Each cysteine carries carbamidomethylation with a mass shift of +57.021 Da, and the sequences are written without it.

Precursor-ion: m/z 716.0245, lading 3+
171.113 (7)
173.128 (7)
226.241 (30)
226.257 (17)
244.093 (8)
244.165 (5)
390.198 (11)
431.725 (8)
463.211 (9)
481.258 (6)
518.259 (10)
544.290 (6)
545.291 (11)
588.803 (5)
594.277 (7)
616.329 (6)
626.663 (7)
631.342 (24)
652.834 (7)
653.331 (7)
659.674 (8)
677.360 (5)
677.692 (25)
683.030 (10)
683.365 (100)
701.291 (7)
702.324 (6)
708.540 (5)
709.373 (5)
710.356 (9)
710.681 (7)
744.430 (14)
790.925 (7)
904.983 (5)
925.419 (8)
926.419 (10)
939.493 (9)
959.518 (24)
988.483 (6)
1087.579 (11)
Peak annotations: b2 = 171.113, int(NE) = 244.093, y3 = 390.198, b8-H3PO4^2 = 431.725, b9-H3PO4^2 = 481.258, y4 = 518.259, y9^2 = 544.290, b10-H3PO4^2 = 545.291, b11-H3PO4^2 = 588.803, b10^2 = 594.277, y5 = 631.342, b12-H3PO4^2 = 652.834, b12-H3PO4^2 isotope = 653.331, precursor-H3PO4^3 = 683.365, b13-H3PO4^2 = 709.373, precursor-NH3^3 = 710.356, y6 = 744.430, y13^2 = 790.925, y15^2 = 904.983, y16-H3PO4^2 = 939.493, y8 = 959.518, y16^2 = 988.483, y9 = 1087.579
Best hit: AVS(+79.97)DIKHEVQSQLLQNEK, probability 0.99
Mods: phosphorylation on S3 | Theoretical neutral mass: 2145.0467 Da | Cleavages seen: 9 of 17 | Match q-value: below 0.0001

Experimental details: The biological material was derived from Arabidopsis thaliana. Sample conditions: strain: Col-0; genotype: wild type; material: shoot; treatment: abscisic acid (ABA); dose: 50 µM; time: 90 min; extract: phosphopeptide enrichment (HAMMOC). Proteins were proteolysed with trypsin. MS/MS on Q Exactive, fragmentation by HCD.